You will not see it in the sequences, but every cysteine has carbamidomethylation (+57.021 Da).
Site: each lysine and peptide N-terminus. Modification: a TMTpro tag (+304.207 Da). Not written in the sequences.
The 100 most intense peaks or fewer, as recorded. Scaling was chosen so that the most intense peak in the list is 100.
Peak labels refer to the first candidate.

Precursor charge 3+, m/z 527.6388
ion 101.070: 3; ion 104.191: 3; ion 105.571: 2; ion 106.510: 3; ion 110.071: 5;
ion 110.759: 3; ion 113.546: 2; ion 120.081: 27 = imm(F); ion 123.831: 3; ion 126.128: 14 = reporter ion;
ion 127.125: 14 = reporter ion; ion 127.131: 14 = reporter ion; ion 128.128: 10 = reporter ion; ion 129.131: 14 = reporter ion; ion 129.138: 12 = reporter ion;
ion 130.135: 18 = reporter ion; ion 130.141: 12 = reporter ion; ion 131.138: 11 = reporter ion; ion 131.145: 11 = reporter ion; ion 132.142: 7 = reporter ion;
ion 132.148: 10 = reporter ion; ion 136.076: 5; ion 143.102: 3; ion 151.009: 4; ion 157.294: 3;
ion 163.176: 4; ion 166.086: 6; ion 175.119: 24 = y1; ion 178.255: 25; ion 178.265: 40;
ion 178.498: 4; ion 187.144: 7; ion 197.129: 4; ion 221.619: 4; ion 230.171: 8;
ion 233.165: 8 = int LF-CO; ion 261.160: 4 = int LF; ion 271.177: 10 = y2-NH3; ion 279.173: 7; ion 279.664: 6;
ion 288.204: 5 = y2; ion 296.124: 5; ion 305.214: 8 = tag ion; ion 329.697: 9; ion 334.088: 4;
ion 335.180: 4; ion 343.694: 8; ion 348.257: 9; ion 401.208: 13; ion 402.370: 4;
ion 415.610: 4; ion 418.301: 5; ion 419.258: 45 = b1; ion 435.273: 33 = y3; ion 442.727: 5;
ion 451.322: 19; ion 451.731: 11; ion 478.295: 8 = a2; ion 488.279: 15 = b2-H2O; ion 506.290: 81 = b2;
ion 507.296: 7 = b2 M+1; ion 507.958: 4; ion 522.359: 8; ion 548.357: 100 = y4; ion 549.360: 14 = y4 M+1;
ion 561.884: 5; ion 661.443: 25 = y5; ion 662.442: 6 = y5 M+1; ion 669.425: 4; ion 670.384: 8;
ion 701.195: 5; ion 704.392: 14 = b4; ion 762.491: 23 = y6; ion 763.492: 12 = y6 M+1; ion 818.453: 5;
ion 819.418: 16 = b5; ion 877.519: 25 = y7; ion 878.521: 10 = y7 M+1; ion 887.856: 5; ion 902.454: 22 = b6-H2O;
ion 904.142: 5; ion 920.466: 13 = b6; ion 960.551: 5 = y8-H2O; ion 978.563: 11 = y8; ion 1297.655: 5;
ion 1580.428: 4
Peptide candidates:
#1 NSPTDTILFIR	0.99
Mods: only the fixed ones
Mass error: +3.2 ppm
Explained intensity: 70%
Backbone bonds with an ion: 10 of 10
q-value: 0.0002
Taxon: Mus musculus
Residues the ladder does not order: none

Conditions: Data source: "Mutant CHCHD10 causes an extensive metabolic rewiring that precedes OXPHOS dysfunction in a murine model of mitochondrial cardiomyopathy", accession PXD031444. The sample is from Mus musculus. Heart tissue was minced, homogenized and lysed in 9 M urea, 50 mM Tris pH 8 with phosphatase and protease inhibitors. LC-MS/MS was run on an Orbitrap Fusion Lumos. Experimental condition: material: heart. Enzyme used for proteolysis: trypsin. Mass spectrometer: Orbitrap Fusion Lumos. Fragmentation method: HCD.